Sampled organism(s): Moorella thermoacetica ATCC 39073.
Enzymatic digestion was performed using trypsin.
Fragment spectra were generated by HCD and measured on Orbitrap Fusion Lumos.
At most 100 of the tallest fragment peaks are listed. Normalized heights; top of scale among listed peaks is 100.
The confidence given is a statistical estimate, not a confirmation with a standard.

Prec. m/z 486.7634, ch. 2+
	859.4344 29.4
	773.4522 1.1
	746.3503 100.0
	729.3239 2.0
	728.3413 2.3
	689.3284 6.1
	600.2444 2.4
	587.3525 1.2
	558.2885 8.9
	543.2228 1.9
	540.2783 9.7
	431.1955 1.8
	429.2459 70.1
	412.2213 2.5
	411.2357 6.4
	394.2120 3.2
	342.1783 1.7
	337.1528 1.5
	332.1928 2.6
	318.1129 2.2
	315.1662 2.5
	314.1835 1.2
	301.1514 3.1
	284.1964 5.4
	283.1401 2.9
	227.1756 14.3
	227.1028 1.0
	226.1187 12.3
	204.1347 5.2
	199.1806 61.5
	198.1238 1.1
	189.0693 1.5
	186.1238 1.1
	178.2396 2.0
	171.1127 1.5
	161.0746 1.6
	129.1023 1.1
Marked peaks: 746.3503 [y(7)], 429.2459 [y(4)], 199.1806 [a(2)], 859.4344 [y(8)], 227.1756 [b(2)], 226.1187 [int PQ], 540.2783 [y(5)-H2O], 558.2885 [y(5)], 411.2357 [y(4)-H2O], 689.3284 [y(6)], 284.1964 [b(3)], 204.1347 [y(2)], 283.1401 [int PQG], 332.1928 [y(3)], 412.2213 [y(4)-NH3], 315.1662 [y(3)-NH3], 728.3413 [y(7)-H2O], 318.1129 [int GME], 729.3239 [y(7)-NH3], 431.1955 [int LGME], 161.0746 [int GM-CO], 189.0693 [int GM], 171.1127 [int LG], 314.1835 [y(3)-H2O], 186.1238 [y(2)-H2O], 129.1023 [y(1)-H2O], 198.1238 [int PQ-CO], 227.1028 [int EP]
Peptide call: ILGMEPQGK 99%
Modifications: none; Chemical formula: C42H73N11O13S; Precursor error: +1.3 ppm; Intensity explained: 95%; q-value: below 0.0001